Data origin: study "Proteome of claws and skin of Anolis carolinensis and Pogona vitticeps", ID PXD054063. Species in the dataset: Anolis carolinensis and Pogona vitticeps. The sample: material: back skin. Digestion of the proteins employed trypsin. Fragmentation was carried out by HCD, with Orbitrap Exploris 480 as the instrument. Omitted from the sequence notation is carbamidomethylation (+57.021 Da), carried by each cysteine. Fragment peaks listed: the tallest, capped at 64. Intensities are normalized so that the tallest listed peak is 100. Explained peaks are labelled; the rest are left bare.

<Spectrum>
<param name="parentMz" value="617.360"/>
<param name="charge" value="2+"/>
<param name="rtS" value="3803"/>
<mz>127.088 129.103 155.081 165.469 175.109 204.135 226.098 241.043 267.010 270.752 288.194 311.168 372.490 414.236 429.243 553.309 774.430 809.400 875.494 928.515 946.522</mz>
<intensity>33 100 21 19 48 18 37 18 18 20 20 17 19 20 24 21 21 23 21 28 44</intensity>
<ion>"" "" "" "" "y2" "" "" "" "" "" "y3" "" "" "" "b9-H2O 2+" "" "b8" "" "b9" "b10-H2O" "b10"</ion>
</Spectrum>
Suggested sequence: KITSSGSLTALGV (confidence 0.90)
Modified residues: none; Molecular formula: C53H96N14O19; Explained intensity: 35%; Cleavages seen: 4 of 12; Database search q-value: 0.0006; Protein match: Myosin light chain kinase 2, skeletal/cardiac muscle (MYLK2, A0A6J0US14); Residues: 569-581; Measured neutral mass: 1232.705 Da